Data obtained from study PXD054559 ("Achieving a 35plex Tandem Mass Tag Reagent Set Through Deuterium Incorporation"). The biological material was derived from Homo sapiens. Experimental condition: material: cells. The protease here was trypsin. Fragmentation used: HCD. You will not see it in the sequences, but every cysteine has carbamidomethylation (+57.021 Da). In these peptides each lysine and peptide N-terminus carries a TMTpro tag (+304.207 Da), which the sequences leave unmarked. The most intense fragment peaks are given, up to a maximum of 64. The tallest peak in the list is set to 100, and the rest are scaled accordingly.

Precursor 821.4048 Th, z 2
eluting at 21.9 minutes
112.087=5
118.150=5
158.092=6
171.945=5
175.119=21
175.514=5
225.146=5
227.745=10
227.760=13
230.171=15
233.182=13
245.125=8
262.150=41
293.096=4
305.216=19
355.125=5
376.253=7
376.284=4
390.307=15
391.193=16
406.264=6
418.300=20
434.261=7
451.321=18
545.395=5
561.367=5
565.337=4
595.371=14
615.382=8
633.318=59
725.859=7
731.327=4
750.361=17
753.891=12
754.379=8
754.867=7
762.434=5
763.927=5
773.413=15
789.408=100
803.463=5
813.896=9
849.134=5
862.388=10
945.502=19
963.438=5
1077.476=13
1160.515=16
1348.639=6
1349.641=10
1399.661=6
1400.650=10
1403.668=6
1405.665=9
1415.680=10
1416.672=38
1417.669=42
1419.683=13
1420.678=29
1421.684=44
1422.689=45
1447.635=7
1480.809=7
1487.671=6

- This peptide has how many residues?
  11 residues long.

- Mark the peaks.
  [(789.408, "precursor-64^2"), (633.318, "y5"), (262.150, "y2"), (175.119, "y1"), (418.300, "b1"), (305.216, "whole tag"), (391.193, "y3"), (1160.515, "y10-64"), (390.307, "a1"), (1077.476, "y9"), (862.388, "y7"), (245.125, "y2-17"), (615.382, "b3-64"), (158.092, "y1-17"), (963.438, "y8"), (112.087, "imm R-17"), (731.327, "y6-17"), (565.337, "b2")]

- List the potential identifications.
  LM[Oxidation]NTNDLEESR, very high